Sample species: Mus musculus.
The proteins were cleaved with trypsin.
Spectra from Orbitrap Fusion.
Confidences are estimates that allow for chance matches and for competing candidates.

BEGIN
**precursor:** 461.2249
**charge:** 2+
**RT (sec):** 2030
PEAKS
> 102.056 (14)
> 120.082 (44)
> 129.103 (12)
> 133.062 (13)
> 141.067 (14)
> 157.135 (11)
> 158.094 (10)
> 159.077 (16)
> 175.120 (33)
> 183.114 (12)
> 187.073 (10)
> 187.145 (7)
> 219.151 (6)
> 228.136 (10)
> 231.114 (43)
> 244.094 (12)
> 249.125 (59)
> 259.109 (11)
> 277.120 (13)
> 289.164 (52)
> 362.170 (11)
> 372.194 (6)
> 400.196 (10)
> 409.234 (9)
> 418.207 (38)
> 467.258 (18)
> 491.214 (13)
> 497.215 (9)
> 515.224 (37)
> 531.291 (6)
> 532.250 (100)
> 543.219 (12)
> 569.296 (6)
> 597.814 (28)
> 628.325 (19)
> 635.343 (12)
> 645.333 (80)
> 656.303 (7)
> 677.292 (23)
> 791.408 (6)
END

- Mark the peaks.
  175.120 (y1); 289.164 (y3); 418.207 (y4); 532.250 (y5); 645.333 (y6); 277.120 (b2); 158.094 (y1-NH3); 400.196 (y4-H2O); 515.224 (y5-NH3); 259.109 (b2-H2O); 372.194 (b3-H2O); 102.056 (a1); 249.125 (a2); 159.077 (internal EG-CO); 187.073 (internal EG); 228.136 (internal LN); 244.094 (internal NE); 120.082 (F immonium)

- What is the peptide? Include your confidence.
  EFLNEGGR (near certain)

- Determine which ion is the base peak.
  The signal at m/z 532.250 is annotated y5: the last 5 residues (NEGGR), charge 1+.